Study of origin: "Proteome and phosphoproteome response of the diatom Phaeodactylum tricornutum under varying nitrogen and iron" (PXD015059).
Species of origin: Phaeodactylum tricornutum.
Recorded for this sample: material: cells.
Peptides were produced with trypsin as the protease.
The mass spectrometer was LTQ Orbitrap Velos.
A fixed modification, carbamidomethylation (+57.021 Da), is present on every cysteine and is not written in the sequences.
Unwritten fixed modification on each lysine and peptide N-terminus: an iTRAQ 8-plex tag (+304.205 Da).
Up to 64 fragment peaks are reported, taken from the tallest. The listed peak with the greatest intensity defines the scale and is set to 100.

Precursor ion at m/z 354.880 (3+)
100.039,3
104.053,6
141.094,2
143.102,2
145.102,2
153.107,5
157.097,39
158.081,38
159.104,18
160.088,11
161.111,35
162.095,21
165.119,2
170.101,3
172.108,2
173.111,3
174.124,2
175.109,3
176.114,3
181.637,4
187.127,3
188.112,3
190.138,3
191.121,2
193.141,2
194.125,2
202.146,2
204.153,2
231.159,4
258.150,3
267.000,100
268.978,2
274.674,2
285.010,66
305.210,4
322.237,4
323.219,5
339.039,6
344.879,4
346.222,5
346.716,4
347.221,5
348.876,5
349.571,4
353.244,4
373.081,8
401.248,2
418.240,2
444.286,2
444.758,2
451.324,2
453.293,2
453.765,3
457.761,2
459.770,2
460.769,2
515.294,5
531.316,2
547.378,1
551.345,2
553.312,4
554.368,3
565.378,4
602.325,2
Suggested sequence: RSPGVSR (90%)
Chemical formula: C37[13C]7H79N16[15N]O13 | Calculated monoisotopic mass: 1061.6248 Da | Share of listed intensity explained: 7% | Backbone bonds with an ion: 5 of 6 | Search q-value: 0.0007
Annotated peaks: {"y4": 418.240, "y5": 515.294, "y5²⁺": 258.150, "y6": 602.325, "b1²⁺": 231.159, "b2²⁺": 274.674, "b5²⁺": 401.248, "b6²⁺": 444.758, "y3-H2O²⁺": 172.108, "b2-NH3": 531.316, "p-H2O³⁺": 348.876, "cleaved tag": 305.210}